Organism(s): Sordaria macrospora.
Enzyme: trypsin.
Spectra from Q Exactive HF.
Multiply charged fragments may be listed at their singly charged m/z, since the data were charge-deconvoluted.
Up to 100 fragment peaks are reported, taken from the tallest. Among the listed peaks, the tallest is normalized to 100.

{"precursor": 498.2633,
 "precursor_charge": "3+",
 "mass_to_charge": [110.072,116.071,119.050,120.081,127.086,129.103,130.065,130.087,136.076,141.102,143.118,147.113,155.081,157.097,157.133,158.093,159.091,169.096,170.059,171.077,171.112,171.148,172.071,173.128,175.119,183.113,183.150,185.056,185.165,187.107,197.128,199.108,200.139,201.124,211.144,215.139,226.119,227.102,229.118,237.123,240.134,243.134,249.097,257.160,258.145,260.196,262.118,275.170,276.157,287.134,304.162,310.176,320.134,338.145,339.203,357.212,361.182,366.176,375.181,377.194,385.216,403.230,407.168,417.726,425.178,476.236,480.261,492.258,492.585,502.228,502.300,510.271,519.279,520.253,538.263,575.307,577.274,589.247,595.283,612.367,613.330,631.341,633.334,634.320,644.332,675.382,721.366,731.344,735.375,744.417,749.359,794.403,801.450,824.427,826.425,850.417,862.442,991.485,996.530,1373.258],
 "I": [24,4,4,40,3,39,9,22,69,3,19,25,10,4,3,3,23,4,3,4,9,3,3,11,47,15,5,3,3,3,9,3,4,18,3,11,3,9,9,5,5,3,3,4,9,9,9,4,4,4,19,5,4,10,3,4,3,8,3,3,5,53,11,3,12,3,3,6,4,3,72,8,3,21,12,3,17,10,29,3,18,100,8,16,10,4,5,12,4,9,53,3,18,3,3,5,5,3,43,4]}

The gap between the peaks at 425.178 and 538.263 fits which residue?
Gap of 113.085 observed, consistent with residue mass 113.084 for leucine or isoleucine (L/I).

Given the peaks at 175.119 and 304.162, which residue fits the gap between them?
The residue mass of glutamate (E) is 129.043, which matches the gap of 129.043.

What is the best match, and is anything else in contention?
EAHSIGPGIEVVER
Match probability: 0.99

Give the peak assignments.
631.341: y5, 502.300: y4, 403.230: y3, 749.359: b8, 175.119: y1, 595.283: b6, 110.072: imm H, 520.253: b5-H2O, 304.162: y2, 143.118: IG-CO internal, 801.450: y7, 613.330: y5-H2O, 201.124: SI internal, 577.274: b6-H2O, 183.113: SI-H2O internal, 731.344: b8-H2O, 538.263: b5, 425.178: b4, 173.128: SI-CO internal, 215.139: IE-CO internal, 407.168: b4-H2O, 155.081: GP internal, 338.145: b3, 258.145: SIG internal, 171.112: IG internal, 229.118: EV internal, 510.271: a5, 366.176: b8-H2O++, 492.258: precursor-H2O+++, 862.442: b9, 240.134: SIG-H2O internal, 721.366: a8, 385.216: y3-H2O, 320.134: b3-H2O, 287.134: y2-NH3, 492.585: precursor-NH3+++, 158.093: y1-NH3, 127.086: GP-CO internal, 375.181: b8++, 991.485: b10, 243.134: IE internal

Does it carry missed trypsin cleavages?
None present.

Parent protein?
Mitochondrial import protein 1 (SMACR_03177, A0A8S9A2F6), residues 100 to 113.